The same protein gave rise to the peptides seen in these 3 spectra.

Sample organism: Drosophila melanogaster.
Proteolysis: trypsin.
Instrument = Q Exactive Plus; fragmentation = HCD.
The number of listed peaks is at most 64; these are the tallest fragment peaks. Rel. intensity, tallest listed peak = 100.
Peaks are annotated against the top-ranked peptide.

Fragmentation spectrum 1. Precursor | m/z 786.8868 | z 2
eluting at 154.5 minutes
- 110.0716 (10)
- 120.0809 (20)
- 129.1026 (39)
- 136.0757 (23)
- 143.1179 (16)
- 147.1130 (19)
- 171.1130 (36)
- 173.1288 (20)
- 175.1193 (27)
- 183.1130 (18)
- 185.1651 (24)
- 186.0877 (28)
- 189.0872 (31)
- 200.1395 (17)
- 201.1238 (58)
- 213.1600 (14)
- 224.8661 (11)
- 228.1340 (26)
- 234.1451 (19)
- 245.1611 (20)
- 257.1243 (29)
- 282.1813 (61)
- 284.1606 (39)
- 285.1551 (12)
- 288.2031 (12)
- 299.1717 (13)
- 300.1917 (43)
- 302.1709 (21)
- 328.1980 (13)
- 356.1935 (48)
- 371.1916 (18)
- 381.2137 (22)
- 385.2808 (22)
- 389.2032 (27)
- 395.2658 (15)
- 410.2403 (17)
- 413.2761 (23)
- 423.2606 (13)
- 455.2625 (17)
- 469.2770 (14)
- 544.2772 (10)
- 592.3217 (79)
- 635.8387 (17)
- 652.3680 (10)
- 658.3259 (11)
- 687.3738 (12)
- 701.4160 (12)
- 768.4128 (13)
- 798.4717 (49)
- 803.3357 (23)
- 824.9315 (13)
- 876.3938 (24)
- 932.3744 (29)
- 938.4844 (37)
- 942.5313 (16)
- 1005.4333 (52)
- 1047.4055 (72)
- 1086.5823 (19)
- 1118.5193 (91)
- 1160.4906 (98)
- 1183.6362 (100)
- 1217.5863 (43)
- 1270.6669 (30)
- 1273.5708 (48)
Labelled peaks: 147.1130 (y1), 234.1451 (y2), 381.2137 (y3), 544.2772 (y4), 658.3259 (y5), 876.3938 (y7), 1005.4333 (y8), 1118.5193 (y9), 1217.5863 (y10), 171.1130 (b2), 228.1340 (b3), 356.1935 (b4), 455.2625 (b5), 129.1026 (y1-H2O), 143.1179 (a2), 200.1395 (a3), 328.1980 (a4), 257.1243 (internal AGQ), 285.1551 (internal GQV), 120.0809 (F immonium), 136.0757 (Y immonium)
Best match: VAGQVLESMNYFSK
Reliability: high, 99%
Another precursor seems to contribute: TSLSPGSGVVTYYLK/2 at m/z 786.42, with 189.0872 (b2), 302.1709 (b3), 389.2032 (b4), 423.2606 (y3), 687.3738 (y5), 942.5313 (y8), 1086.5823 (y10), 1183.6362 (y11), 1270.6669 (y12)

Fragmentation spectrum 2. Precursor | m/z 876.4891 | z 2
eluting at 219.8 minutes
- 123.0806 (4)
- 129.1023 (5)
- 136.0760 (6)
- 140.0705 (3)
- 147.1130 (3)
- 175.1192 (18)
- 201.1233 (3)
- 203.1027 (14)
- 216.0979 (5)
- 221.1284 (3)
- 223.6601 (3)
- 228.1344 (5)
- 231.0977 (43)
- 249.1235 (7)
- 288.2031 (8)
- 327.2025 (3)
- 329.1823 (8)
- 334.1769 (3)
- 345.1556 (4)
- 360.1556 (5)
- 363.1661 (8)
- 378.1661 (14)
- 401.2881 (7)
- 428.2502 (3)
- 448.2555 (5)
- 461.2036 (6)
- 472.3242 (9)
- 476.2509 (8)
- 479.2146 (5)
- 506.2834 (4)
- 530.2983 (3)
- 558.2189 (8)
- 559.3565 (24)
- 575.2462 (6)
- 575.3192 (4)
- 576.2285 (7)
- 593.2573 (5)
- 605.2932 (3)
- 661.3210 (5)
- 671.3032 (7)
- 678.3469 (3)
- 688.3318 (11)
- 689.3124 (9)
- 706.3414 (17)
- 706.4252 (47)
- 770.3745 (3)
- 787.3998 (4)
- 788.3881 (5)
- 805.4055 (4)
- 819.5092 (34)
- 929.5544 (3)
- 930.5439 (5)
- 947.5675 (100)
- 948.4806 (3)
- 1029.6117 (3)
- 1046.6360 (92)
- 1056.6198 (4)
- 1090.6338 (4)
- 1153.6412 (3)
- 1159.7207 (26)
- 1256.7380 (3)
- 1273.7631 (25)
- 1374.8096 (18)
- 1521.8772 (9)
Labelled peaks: 175.1192 (y1), 288.2031 (y2), 401.2881 (y3), 472.3242 (y4), 559.3565 (y5), 706.4252 (y6), 819.5092 (y7), 947.5675 (y8), 1046.6360 (y9), 1159.7207 (y10), 1273.7631 (y11), 1374.8096 (y12), 1521.8772 (y13), 231.0977 (b2), 378.1661 (b3), 479.2146 (b4), 593.2573 (b5), 706.3414 (b6), 805.4055 (b7), 929.5544 (y8-H2O), 930.5439 (y8-NH3), 1029.6117 (y9-NH3), 1256.7380 (y11-NH3), 360.1556 (b3-H2O), 461.2036 (b4-H2O), 575.2462 (b5-H2O), 576.2285 (b5-NH3), 688.3318 (b6-H2O), 689.3124 (b6-NH3), 787.3998 (b7-H2O), 788.3881 (b7-NH3), 203.1027 (a2), 678.3469 (a6), 216.0979 (internal TN), 221.1284 (internal FT-CO), 228.1344 (internal NL), 249.1235 (internal FT), 327.2025 (internal NLV), 329.1823 (internal TNL), 345.1556 (internal FTN-H2O), 363.1661 (internal FTN), 428.2502 (internal TNLV), 476.2509 (internal FTNL)
Best match: TEFTNLVQLFSALIR
Reliability: high, 99%

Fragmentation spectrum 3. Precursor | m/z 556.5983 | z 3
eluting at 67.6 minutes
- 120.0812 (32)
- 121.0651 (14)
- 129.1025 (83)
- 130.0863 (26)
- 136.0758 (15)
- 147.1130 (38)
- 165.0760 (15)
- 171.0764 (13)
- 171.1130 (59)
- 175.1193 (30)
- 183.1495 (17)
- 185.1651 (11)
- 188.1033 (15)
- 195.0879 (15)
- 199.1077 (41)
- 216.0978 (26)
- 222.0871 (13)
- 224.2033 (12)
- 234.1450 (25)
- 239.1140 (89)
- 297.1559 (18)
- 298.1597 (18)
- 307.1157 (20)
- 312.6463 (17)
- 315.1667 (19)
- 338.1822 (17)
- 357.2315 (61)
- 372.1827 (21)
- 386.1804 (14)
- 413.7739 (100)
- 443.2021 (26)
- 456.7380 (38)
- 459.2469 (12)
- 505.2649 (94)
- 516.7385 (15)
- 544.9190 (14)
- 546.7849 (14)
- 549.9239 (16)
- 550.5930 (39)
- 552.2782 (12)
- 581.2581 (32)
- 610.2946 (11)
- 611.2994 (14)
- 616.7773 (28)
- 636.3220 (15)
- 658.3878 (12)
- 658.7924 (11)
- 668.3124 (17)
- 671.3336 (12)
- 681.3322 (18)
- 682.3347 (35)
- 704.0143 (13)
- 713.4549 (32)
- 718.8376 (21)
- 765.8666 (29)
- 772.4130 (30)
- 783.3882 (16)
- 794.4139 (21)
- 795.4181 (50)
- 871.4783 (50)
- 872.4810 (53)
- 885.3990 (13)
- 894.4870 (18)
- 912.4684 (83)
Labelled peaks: 147.1130 (y1), 234.1450 (y2), 636.3220 (y6), 783.3882 (y7), 765.8666 (y13++), 312.6463 (b5++), 386.1804 (b6++), 885.3990 (b7), 443.2021 (b7++), 516.7385 (b8++), 581.2581 (b9++), 616.7773 (b10++), 129.1025 (y1-H2O), 130.0863 (y1-NH3), 658.7924 (b11-NH3++), 550.5930 (p-H2O+++), 120.0812 (F immonium)
Best match: HSRNEFNFEATTSK
Reliability: high, 99%

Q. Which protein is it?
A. Mediator of RNA polymerase II transcription subunit 12 (kto, Q9VW47).